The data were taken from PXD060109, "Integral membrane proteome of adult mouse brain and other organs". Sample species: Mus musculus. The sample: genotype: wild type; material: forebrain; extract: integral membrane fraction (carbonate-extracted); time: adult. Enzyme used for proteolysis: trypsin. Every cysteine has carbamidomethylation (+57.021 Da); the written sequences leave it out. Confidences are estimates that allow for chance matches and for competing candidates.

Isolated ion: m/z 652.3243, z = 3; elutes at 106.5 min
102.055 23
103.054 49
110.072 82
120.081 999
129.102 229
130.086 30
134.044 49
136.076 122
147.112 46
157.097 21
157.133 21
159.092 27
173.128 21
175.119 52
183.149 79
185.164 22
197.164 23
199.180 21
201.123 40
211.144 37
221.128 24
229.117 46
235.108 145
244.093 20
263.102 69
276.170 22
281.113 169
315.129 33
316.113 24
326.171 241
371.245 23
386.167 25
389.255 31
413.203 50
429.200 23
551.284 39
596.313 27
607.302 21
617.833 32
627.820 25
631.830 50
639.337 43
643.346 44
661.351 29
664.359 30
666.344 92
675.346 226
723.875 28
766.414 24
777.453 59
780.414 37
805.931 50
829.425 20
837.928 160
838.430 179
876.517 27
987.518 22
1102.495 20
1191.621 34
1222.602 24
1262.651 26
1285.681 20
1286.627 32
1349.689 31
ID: KFLALM(+15.99)REEGASPLDFD (0.99)
Mods: oxidation on M6
Elemental formula: C87H135N21O28S
Calculated monoisotopic mass: 1953.9506 Da
Intensity explained: 65%
Bond coverage: 10 of 16
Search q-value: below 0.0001
Protein: Vesicle-fusing ATPase (Nsf, P46460)
Taxon: Mus musculus
Fragment annotation:
immonium E	102.055
immonium F	120.081
y1	134.044
internal-PL-CO	183.149
internal-LD-CO	201.123
internal-PL	211.144
internal-LD	229.117
y2-H2O	263.102
b2	276.170
y2	281.113
internal-EEG	316.113
internal-PLD	326.171
b3-H2O	371.245
b3	389.255
internal-SPLD	413.203
b10++	596.313
b11++	631.830
b12-H2O++	666.344
b12++	675.346
b13++	723.875
b14++	780.414
b15++	837.928
b15++ 13C	838.430
b7	876.517
b10	1191.621
b11	1262.651
b12-CH4SO	1285.681
b12	1349.689